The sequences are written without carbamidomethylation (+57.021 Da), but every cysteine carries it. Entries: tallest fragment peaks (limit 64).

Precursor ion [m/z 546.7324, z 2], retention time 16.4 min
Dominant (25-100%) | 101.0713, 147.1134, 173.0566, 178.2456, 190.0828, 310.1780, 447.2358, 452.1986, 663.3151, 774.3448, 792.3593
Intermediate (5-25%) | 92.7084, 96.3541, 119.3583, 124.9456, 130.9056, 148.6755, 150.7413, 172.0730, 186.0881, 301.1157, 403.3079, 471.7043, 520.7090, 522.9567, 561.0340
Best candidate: DGQETDHYK - 99%
Modified residues: none
Formula: C45H65N13O19
Matched intensity: 55%
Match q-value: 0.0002
Order not fixed by the main ion series: D1-G2, T5-D6
Ion assignments: {"y6": 792.3593, "y5": 663.3151, "y7-17^2+": 452.1986, "y3": 447.2358, "y2": 310.1780, "b2": 173.0566, "y6-18": 774.3448, "y1": 147.1134, "Imm-Q": 101.0713, "b3": 301.1157, "int(GQ)": 186.0881}

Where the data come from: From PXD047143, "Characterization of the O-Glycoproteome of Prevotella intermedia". The analysed material came from Prevotella intermedia ATCC 25611 = DSM 20706. The sample: strain: ATCC 25611. Proteolytic enzyme: trypsin. MS/MS acquired on Orbitrap Fusion Lumos.